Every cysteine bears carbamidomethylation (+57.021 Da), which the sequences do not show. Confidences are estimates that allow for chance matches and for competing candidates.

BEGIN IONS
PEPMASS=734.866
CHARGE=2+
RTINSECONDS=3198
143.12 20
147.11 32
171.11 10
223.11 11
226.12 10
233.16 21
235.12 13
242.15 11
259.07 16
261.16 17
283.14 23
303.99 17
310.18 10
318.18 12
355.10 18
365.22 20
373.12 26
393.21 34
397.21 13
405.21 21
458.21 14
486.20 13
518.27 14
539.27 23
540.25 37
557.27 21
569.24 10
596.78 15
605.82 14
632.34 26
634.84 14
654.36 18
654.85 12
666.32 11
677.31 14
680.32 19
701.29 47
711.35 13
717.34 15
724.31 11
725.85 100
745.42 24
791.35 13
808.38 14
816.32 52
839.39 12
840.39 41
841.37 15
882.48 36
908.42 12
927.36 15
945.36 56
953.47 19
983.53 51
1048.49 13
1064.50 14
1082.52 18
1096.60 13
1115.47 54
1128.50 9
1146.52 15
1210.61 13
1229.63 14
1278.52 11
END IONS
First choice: CPN[+0.9840]LTHLNLSGNK
How sure: very low
Neutral mass: 1467.717 Da
Peak labels: y1 at 147.11, y2 at 261.16, y3 at 318.18, y4 at 405.21, y6 at 632.34, y7 at 745.42, y8 at 882.48, y9 at 983.53, y10 at 1096.60, y12++ at 654.85, b3 at 373.12, b4 at 486.20, b6 at 724.31, b9 at 1064.50, b3-H2O at 355.10, b5-H2O at 569.24, a4 at 458.21, precursor-H2O++ at 725.85

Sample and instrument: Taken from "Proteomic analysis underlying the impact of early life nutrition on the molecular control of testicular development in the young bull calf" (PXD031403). The sample derives from Bos taurus. Sample conditions: material: testes parenchyma. The sample was digested using trypsin. The peptide ions were fragmented by HCD; the mass spectrometer was Q Exactive.